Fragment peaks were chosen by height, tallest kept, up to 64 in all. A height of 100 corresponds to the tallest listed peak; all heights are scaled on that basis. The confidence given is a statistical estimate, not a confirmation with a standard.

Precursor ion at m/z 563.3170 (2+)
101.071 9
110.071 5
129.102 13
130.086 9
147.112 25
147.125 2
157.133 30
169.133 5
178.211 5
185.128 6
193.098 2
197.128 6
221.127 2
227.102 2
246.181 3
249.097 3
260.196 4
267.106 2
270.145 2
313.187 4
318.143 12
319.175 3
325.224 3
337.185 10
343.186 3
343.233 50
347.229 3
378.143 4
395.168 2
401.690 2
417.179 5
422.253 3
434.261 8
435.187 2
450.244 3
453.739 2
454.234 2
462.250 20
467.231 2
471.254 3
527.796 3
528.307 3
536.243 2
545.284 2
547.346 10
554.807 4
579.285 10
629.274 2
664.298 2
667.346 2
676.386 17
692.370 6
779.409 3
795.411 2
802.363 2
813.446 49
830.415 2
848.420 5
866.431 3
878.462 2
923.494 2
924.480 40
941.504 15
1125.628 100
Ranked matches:
1. AIQHEISSLK [99%]
PTMs: none
Cleavages seen: 9 of 9
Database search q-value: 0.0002
Measured neutral mass: 1124.619 Da
Order not shown by the fragments: none
Annotated peaks:
101.071 9 imm(Q)
110.071 5 imm(H)
129.102 13 y1-H2O
130.086 9 y1-NH3
147.112 25 y1
147.125 2 ?
157.133 30 a2
169.133 5 ?
178.211 5 ?
185.128 6 b2
193.098 2 ?
197.128 6 ?
221.127 2 ?
227.102 2 ?
246.181 3 ?
249.097 3 int HE-H2O
260.196 4 y2
267.106 2 int HE
270.145 2 ?
313.187 4 b3
318.143 12 ?
319.175 3 ?
325.224 3 ?
337.185 10 ?
343.186 3 ?
343.233 50 ?
347.229 3 y3
378.143 4 ?
395.168 2 int QHE
401.690 2 ?
417.179 5 ?
422.253 3 ?
434.261 8 y4
435.187 2 ?
450.244 3 b4
453.739 2 ?
454.234 2 ?
462.250 20 y8-H2O(2+)
467.231 2 ?
471.254 3 y8(2+)
527.796 3 y9(2+)
528.307 3 ?
536.243 2 ?
545.284 2 ?
547.346 10 y5
554.807 4 precursor-NH3(2+)
579.285 10 b5
629.274 2 ?
664.298 2 ?
667.346 2 ?
676.386 17 y6
692.370 6 b6
779.409 3 b7
795.411 2 ?
802.363 2 ?
813.446 49 y7
830.415 2 ?
848.420 5 b8-H2O
866.431 3 b8
878.462 2 ?
923.494 2 y8-H2O
924.480 40 y8-NH3
941.504 15 y8
1125.628 100 precursor

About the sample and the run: Peptides were produced with trypsin as the protease. Which instrument? Orbitrap Fusion Lumos.